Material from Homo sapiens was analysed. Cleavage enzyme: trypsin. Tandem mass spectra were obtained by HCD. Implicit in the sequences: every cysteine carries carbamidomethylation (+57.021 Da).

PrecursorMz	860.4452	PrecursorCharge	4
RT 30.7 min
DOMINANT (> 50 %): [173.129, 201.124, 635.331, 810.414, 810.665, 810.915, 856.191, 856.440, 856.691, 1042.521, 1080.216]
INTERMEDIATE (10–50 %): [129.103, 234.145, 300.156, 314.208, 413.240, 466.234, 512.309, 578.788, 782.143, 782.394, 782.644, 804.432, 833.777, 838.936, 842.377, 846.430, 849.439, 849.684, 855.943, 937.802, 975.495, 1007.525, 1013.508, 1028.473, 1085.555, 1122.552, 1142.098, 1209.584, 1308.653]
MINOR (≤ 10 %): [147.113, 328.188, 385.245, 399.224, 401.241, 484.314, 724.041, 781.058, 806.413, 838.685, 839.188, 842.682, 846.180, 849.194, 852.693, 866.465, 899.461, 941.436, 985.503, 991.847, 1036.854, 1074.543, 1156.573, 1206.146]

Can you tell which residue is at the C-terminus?
Residue: lysine (K).

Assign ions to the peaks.
147.11: y1
234.15: y2
466.23: y4
842.38: y7
941.44: y8
1028.47: y9
1156.57: y10
578.79: y10^2
635.33: y11^2
856.44: y22^3
899.46: y23^3
937.80: y24^3
975.50: y25^3
1013.51: y26^3
1042.52: y27^3
782.14: y27^4
1080.22: y28^3
810.41: y28^4
838.69: y29^4
201.12: b2
314.21: b3
401.24: b4
1085.56: b19^2
724.04: b19^3
1142.10: b20^2
1206.15: b21^2
804.43: b21^3
866.47: b23^3
991.85: b26^3
129.10: y1-H2O
173.13: a2
855.94: parent-H2O^4
856.19: parent-NH3^4
300.16: EGL internal
782.39: y27^4 iso1
782.64: y27^4 iso2
810.67: y28^4 iso1
810.92: y28^4 iso2
838.94: y29^4 iso1
839.19: y29^4 iso2

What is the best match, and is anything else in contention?
SLLSNLDEVKKEREGLENDLKSVNFDMTSK
How sure: 99%